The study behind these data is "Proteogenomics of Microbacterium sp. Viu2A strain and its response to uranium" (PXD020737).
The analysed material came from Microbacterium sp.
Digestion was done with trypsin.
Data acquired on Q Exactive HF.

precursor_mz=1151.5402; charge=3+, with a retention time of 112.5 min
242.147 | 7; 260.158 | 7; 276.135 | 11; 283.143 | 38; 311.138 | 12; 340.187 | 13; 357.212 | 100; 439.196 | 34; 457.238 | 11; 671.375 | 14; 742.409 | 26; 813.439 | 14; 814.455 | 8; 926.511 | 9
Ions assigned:
260.16 → y2 +QL
357.21 → y3 +P
671.38 → y6 +KGE
742.41 → y7 +A
813.44 → y8 +A
311.14 → b2 +YF
439.20 → b3 +Q
242.15 → y2-H2O
340.19 → y3-NH3
283.14 → a2
276.14 → int(FQ)
Ranked matches:
1) YFQLYDEAALAHDVSAESEEEELAAKGEPQL (confidence 60%)
2) other (confidence 40%)
Measured neutral mass: 3451.599 Da